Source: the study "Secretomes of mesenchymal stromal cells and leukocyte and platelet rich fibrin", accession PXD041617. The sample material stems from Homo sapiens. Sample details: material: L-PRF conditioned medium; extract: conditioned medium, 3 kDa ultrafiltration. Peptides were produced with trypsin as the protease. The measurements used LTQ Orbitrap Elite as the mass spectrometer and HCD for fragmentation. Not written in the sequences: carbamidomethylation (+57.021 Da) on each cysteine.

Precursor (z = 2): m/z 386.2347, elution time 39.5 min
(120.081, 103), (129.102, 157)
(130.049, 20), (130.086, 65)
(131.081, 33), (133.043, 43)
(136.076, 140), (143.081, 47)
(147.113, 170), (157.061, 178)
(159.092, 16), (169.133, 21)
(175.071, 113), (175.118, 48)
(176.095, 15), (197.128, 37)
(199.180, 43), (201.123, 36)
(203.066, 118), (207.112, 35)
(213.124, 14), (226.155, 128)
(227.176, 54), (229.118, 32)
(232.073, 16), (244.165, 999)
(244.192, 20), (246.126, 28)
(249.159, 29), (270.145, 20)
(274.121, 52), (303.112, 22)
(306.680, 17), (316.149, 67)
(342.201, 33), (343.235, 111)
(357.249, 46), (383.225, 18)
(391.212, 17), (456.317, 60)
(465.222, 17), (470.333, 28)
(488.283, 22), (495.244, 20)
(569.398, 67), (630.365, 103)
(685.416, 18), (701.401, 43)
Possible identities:
1) SDLLVPK (0.98)
Molecular formula: C35H62N8O11; Share of listed intensity explained: 65%; Bond coverage: 5 of 6; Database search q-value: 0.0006; Source protein: Rab GDP dissociation inhibitor beta (GDI2, P50395); Location: 384-390; Protein's organism: Homo sapiens; Observed mass: 770.455 Da; Peptide ends: one end was not made by the enzyme
Peak identities:
129.102: y1-18
130.086: y1-17
147.113: y1
169.133: internal-VP-28
175.071: a2
197.128: internal-VP
199.180: internal-LL-28
201.123: internal-DL-28
203.066: b2
226.155: y2-18
227.176: internal-LL
229.118: internal-DL
244.165: y2
316.149: b3
342.201: internal-DLL
343.235: y3
456.317: y4
569.398: y5